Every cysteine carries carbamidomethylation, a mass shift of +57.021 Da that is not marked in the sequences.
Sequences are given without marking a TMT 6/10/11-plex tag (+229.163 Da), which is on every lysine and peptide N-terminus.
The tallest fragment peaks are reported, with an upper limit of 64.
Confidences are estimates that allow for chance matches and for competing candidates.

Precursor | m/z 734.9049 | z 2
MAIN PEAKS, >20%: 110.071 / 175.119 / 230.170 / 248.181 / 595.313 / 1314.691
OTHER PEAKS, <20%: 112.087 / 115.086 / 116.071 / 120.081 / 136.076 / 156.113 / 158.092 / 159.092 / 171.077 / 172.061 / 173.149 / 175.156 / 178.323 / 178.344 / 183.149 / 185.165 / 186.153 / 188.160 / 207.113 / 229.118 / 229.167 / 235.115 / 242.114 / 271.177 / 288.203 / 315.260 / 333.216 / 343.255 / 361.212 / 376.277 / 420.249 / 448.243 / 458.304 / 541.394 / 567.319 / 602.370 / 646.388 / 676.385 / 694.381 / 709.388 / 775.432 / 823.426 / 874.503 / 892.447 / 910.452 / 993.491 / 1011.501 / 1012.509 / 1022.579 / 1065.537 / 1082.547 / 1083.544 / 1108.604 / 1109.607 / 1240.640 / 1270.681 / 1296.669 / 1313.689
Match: MSFVESTAVLR
Confidence: 99%
Other contenders: none in contention
Modified residues: only the fixed ones; Formula: C62[13C]4H110N15[15N]O19S; Backbone bonds with an ion: 10 of 10; Source protein: Titin (TTN, Q8WZ42); Taxon: Homo sapiens
Fragment ions:
tag ion	230.17
y1	175.12
b3	595.31
b4	694.38
imm. F	120.08
b5	823.43
b2	448.24
b1	361.21
a1	333.22
a3	567.32
y2-NH3	271.18
y6	646.39
y1-NH3	158.09
b6	910.45
y10	1108.60
b6-H2O	892.45
b7-H2O	993.49
y2	288.20
b7 isotope	1012.51
a2	420.25
b7	1011.50
y4	458.30
b8	1082.55
y8	874.50
imm. R-NH3	112.09
y7	775.43

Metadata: The sample material stems from Homo sapiens. Sample conditions: material: lower extremity artery. Cleavage enzyme: trypsin. Data were collected with HCD fragmentation on TripleTOF 5600.